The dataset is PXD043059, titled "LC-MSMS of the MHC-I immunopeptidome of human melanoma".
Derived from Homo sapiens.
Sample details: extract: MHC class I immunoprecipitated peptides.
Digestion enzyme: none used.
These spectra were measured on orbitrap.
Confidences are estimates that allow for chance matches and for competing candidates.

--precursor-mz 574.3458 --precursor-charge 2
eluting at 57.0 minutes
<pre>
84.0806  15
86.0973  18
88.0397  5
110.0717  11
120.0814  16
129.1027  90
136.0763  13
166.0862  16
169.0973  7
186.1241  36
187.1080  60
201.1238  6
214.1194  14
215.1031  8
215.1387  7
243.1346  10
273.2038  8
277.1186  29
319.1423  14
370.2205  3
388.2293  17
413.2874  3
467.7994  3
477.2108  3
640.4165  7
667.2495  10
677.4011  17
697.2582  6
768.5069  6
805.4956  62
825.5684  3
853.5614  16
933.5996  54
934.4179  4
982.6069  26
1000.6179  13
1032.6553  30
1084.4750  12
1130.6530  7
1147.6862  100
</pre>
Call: DVKKRILEF 99%
Mods: none
Molecular formula: C53H90N14O14
Monoisotopic mass: 1146.6761 Da
Precursor error: +0.8 ppm
Share of listed intensity explained: 63%
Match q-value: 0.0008
Organism: Homo sapiens
Neutral mass: 1146.677 Da
Fragment matches:
* 84.0806 = immonium K-NH3
* 86.0973 = immonium L/I
* 88.0397 = a1
* 120.0814 = immonium F
* 166.0862 = y1
* 187.1080 = a2
* 215.1031 = b2
* 215.1387 = int. LE-CO
* 243.1346 = int. LE
* 277.1186 = y2-H2O
* 677.4011 = y5
* 805.4956 = y6
* 825.5684 = a7
* 853.5614 = b7
* 933.5996 = y7
* 982.6069 = b8
* 1032.6553 = y8
* 1147.6862 = p